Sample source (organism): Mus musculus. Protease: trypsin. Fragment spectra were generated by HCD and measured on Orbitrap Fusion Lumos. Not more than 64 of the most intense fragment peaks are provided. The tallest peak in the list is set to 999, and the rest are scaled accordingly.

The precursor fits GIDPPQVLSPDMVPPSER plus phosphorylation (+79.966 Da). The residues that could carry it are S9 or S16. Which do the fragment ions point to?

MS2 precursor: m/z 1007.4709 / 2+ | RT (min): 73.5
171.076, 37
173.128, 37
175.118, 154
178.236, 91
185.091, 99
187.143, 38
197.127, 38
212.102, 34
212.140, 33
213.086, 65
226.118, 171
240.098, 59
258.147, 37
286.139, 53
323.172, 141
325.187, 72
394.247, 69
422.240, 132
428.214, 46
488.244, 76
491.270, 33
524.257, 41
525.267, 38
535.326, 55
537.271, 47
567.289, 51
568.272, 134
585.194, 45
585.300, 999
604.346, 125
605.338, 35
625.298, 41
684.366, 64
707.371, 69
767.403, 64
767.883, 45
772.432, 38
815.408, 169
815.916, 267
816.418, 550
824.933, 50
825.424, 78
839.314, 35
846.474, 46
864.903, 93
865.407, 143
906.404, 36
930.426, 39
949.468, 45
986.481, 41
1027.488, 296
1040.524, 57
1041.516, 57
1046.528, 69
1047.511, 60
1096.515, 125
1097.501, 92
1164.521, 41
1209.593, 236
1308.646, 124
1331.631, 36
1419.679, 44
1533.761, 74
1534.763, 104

S9, not S16, is consistent with y5 at 585.300, y7 at 815.408 and y9 at 1027.488. With the modification at S9, the peptide reads GIDPPQVLS(+79.97)PDMVPPSER.

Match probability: 99%
Ion assignments:
  585.300 y5
  1027.488 y9
  815.916 y15-H3PO4^2
  1209.593 y11-H3PO4
  226.118 internal-PQ
  815.408 y7
  175.118 y1
  865.407 y15^2+i
  323.172 internal-PPQ
  568.272 y5-NH3
  422.240 internal-PPQV
  1096.515 y10-H3PO4
  1534.763 y14-H3PO4+i
  185.091 internal-PS
  864.903 y15^2
  488.244 y4
  1533.761 y14-H3PO4
  325.187 internal-PQV
  707.371 b7
  213.086 internal-DP
  684.366 y6
  535.326 internal-PPQVL
  286.139 b3
  567.289 y5-H2O
  930.426 y8
  197.127 internal-VP
  258.147 a3